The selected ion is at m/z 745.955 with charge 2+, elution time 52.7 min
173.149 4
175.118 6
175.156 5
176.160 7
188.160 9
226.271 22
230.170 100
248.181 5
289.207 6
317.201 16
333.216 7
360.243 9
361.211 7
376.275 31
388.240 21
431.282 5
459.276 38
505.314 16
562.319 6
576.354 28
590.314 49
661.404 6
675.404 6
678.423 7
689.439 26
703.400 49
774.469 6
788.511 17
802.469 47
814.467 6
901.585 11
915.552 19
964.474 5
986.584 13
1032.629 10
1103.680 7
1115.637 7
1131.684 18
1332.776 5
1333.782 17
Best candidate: (tmt)-SAAMLVLAEK(tmt) 99%
PTMs: a TMT 6/10/11-plex tag on the N-terminus and a TMT 6/10/11-plex tag on K10 | Formula: C61[13C]8H121N13[15N]2O18S | Calculated monoisotopic mass: 1489.8944 Da | Intensity explained: 80% | Protein: Ribosome assembly protein METTL17, mitochondrial (METTL17, Q9H7H0) | Location: 220-229 | Order taken from the database: none
Annotated peaks: 230.170 = intact tag; 703.400 = b(5); 590.314 = b(4); 802.469 = b(6); 459.276 = b(3); 376.275 = y(1); 576.354 = y(3); 689.439 = y(4); 388.240 = b(2); 915.552 = b(7); 788.511 = y(5); 317.201 = b(1); 505.314 = y(2); 986.584 = b(8); 901.585 = y(6); 1032.629 = y(7); 360.243 = a(2); 1115.637 = b(9); 1103.680 = y(8); 774.469 = a(6); 289.207 = a(1); 675.404 = a(5); 562.319 = a(4); 431.282 = a(3)

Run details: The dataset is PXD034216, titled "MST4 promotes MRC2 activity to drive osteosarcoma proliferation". The sample originates from Homo sapiens. Conditions of this sample: strain: SaOS-2; material: osteosarcoma cells; tmt mix: MST4 overexpression and empty vector control, three replicates each. Protein cleavage by trypsin. Run on Orbitrap Fusion, fragmented with HCD.